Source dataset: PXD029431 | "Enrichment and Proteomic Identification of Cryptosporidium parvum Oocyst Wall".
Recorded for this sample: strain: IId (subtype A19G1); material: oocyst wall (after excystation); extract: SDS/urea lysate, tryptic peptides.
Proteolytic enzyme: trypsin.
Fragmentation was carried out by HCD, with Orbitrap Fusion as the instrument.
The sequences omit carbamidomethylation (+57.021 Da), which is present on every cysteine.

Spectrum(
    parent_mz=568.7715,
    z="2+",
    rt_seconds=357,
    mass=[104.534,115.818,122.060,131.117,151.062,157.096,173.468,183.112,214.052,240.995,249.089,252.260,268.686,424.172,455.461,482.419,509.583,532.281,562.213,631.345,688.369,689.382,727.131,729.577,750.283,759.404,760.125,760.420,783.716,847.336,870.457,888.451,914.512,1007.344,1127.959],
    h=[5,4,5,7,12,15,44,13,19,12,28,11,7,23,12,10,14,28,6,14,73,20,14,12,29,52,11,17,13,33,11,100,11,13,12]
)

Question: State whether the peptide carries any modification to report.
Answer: Yes, this peptide has oxidation on M2.

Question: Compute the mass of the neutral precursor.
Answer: Multiplying (m/z − 1.00728) by 2 gives a neutral mass of 1135.528 Da.

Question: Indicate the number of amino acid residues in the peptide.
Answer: Residue count: 11.

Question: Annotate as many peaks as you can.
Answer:
y5 532.281
y6 +V 631.345
y7 +G 688.369
y8 +A 759.404
y9 +E 888.451
b2 +TM(ox) 249.089
int(GV) 157.096

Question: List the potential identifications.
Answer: TM(ox)EAGVAQGTR
Confidence: 0.99

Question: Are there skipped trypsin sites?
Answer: None were missed.